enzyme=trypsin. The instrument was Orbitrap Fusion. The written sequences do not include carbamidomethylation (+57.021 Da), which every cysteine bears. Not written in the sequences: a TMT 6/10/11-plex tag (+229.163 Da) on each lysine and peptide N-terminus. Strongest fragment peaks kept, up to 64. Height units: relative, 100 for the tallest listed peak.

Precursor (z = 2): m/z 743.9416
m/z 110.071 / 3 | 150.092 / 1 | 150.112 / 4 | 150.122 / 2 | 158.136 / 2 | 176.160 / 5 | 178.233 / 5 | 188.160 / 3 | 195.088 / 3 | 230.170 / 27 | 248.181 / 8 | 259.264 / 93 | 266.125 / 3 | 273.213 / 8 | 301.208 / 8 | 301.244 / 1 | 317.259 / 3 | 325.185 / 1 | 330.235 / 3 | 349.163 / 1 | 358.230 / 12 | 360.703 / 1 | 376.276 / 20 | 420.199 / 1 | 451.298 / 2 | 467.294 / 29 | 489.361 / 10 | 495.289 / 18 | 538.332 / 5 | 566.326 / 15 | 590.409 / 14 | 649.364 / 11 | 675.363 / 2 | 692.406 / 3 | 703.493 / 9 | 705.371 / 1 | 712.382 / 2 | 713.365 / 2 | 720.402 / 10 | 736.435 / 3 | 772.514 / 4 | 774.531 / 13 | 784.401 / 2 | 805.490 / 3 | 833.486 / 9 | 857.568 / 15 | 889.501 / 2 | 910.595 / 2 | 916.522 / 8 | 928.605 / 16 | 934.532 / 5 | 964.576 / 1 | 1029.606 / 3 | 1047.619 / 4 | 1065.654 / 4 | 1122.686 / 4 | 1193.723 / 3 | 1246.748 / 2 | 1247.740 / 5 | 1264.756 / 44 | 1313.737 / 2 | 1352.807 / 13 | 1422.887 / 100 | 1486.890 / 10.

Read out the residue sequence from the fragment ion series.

Precursor: m/z 743.9416; charge: 2+; neutral mass: 1485.869 Da.

y ladder as read from the C-terminus, with water plus a proton (19.018) as the base:
y1 376.276: +357.258 = K(+229.16)
y2 489.361: +113.085 = L/I
y3 590.409: +101.048 = T
y4 703.493: +113.084 = L/I
y5 774.531: +71.038 = A
Gap between the last y ion and the whole peptide (MH+): 712.34 = a gap, not read here

b series, read from the N-terminus, beginning at a proton (1.007):
b1 301.208: +300.201 = A with the terminal +229.16
b2 358.230: +57.022 = G
b3 495.289: +137.059 = H
b4 566.326: +71.037 = A
b5 713.365: +147.039 = M(+15.99)
b6 784.401: +71.036 = A

The match is AGHAM(+15.99)ALTIK (calculated mass 1485.874 Da). Telling L from I takes more than these masses.

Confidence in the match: very strong, 98%
Peak labels:
immonium H: 110.071
intact tag: 230.170
internal GHA: 266.125
a_1: 273.213
b_1: 301.208
a_2: 330.235
b_2: 358.230
y_1: 376.276
a_3: 467.294
y_2: 489.361
b_3: 495.289
a_4: 538.332
b_4: 566.326
y_3: 590.409
b_5-CH4SO: 649.364
y_4: 703.493
b_5: 713.365
b_6-CH4SO: 720.402
y_5: 774.531
b_6: 784.401
b_7-CH4SO: 833.486
y_6-CH4SO: 857.568
y_7-CH4SO: 928.605
b_8-CH4SO: 934.532
b_9-CH4SO: 1047.619
y_9-CH4SO: 1122.686
precursor: 1486.890